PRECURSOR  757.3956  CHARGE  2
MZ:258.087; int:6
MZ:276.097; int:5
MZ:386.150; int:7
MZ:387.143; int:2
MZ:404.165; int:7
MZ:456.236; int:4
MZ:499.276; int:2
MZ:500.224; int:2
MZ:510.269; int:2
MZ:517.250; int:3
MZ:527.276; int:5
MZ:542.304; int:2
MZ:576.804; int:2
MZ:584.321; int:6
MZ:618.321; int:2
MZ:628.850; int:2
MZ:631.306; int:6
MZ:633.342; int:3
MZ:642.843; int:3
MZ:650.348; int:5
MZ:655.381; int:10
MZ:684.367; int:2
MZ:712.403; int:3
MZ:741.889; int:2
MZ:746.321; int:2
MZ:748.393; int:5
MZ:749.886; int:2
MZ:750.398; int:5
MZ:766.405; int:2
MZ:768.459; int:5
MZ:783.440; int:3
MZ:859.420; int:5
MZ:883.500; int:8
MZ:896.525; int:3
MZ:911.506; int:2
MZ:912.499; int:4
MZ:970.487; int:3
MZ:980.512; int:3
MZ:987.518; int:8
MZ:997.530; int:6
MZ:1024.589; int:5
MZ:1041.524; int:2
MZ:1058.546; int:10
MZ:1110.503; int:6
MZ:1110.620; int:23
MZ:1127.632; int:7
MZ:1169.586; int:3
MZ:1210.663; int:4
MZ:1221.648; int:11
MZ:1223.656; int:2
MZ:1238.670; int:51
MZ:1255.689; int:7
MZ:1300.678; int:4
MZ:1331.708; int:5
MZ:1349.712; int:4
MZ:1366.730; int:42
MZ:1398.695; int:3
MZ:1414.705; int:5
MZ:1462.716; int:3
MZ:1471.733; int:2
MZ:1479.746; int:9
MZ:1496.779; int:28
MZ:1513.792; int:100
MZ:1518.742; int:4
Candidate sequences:
1) VDLQAKLDNLQQE 99%
Molecular formula: C64H108N18O24; Share of listed intensity explained: 65%; Bonds covered: 11 of 12; Neutral mass: 1512.777 Da; Peptide ends: one end was not made by the enzyme
Annotation: 499.28 is b9 2+, 527.28 is b5, 631.31 is y5, 650.35 is y11 2+, 655.38 is b6, 746.32 is y6, 748.39 is parent-H2O 2+, 768.46 is b7, 859.42 is y7, 883.50 is b8, 970.49 is y8-NH3, 980.51 is b9-NH3, 987.52 is y8, 997.53 is b9, 1041.52 is y9-NH3, 1058.55 is y9, 1110.62 is b10, 1169.59 is y10-NH3, 1221.65 is b11-NH3, 1238.67 is b11, 1349.71 is b12-NH3, 1366.73 is b12, 1414.71 is y12, 1513.79 is parent

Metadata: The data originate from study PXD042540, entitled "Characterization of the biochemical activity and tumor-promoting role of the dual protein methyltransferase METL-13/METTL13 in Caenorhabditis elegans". Organism of origin: Caenorhabditis elegans. The study tests whether the C. elegans METTL13 ortholog METL-13 methylates elongation factor EEF-1A at the N-terminal G2 and at K55, as the human enzyme does. EEF-1A was enriched from wild-type and metl-13(tm6870) mutant worm extracts, and its methylation was measured by LC-MS/MS. The proteins underwent Glu-C digestion.